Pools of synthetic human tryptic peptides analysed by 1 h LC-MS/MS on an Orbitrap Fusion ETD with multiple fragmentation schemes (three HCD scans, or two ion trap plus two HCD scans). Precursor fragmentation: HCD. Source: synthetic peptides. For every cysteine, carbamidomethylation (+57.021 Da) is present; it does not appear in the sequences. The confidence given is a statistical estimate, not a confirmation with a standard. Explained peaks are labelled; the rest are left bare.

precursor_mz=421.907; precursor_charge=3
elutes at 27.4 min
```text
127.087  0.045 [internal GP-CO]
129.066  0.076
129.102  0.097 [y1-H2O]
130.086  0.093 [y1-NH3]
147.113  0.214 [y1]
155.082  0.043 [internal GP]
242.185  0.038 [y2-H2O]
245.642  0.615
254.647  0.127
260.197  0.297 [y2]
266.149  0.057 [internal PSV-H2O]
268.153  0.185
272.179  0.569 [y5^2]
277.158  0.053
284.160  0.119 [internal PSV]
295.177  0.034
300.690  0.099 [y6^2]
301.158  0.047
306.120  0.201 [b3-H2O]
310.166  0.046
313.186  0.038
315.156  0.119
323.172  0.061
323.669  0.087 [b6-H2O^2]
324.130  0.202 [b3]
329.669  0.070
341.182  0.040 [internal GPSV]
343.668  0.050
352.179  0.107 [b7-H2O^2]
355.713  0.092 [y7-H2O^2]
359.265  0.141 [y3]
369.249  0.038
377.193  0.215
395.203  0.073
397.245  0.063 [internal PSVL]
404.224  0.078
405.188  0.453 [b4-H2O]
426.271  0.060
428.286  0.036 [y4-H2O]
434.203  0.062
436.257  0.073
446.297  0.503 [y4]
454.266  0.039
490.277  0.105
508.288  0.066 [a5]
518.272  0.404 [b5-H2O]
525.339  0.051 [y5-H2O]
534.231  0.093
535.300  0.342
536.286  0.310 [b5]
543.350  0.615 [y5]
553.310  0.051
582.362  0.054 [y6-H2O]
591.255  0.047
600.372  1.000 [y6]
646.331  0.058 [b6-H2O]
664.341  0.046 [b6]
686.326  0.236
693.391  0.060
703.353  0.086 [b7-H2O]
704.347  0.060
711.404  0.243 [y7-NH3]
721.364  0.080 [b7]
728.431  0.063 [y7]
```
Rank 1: EGHVLQGPSVLK
Certainty: 99%